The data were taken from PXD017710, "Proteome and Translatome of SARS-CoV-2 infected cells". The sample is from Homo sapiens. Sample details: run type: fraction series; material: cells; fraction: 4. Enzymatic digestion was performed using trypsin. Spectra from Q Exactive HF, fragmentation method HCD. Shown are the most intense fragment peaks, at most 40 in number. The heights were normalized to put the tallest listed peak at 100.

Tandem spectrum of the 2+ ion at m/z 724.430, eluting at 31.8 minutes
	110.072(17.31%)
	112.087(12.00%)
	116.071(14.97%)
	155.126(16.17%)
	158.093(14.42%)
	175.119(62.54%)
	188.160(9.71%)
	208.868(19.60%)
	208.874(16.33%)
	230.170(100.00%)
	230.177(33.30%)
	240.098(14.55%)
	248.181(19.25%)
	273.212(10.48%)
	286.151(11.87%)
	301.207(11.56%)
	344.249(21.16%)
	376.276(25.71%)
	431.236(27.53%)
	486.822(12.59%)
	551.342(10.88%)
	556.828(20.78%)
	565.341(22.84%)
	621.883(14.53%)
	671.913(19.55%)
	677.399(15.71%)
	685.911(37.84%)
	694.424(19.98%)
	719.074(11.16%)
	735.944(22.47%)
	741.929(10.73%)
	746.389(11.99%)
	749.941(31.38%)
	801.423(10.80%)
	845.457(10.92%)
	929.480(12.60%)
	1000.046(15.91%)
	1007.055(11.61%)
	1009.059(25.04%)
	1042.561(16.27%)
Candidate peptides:
* (+229.16)-AATSEGVQVK(+229.16) (probable, 90%)
PTMs: a TMT 6/10/11-plex tag on the N-terminus and a TMT 6/10/11-plex tag on K10 | Formula: C57[13C]8H112N14[15N]2O20 | Calculated monoisotopic mass: 1446.8448 Da | Share of listed intensity explained: 23% | Backbone bonds with an ion: 4 of 9 | Organism: Homo sapiens | Neutral mass: 1446.845 Da
What each peak is: 376.276 is y1, 301.207 is b1, 746.389 is b6, 845.457 is b7, 273.212 is a1, 344.249 is a2, 230.170 is whole tag
Likely also present: (+229.16)-RK(+229.16)QEELQQLEQQR, charge 3, m/z 724.42; its peaks: 175.119 is y1, 431.236 is y3, 801.423 is y6, 929.480 is y7, 1042.561 is y8